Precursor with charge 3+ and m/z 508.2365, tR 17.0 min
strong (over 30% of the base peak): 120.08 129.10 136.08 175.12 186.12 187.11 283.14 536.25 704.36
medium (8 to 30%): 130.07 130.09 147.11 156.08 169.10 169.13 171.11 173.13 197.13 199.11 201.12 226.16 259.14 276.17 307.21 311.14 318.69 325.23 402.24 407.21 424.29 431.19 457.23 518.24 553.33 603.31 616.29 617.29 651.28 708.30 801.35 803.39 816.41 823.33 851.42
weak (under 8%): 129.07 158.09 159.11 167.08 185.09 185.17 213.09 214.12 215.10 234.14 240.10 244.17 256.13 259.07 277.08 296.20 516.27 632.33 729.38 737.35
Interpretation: KPVVEM(+15.99)DGDEMTR
Certainty: secure
Modifications: oxidation on M6
Elemental formula: C61H103N17O24S2
Calculated mass: 1521.6803 Da
Precursor mass error: +4.8 ppm
Explained intensity: 28%
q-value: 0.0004
From protein: Isocitrate dehydrogenase [NADP], mitochondrial (Idh2, P54071)
Species: Mus musculus
Peptide ends: one end was not made by the enzyme
Residues whose order the peaks leave open: K1-P2
Identified fragments:
158.09: y1-17
175.12: y1
226.16: b2
259.14: y2-17
276.17: y2
296.20: int(PVV)
307.21: b3-18
325.23: b3
407.21: y3
424.29: b4
518.24: y4-18
536.25: y4
553.33: b5
651.28: y5
708.30: y6
823.33: y7

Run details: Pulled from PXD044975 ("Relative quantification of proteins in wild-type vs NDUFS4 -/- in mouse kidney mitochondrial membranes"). The sample originates from Mus musculus. Sample details: material: kidney mitochondrial membranes; genotype: Ndufs4 knockout (-/-); health: Leigh syndrome model; time: age 4-5 weeks. Proteolytic enzyme: trypsin. Spectra from Q Exactive HF, fragmentation method HCD.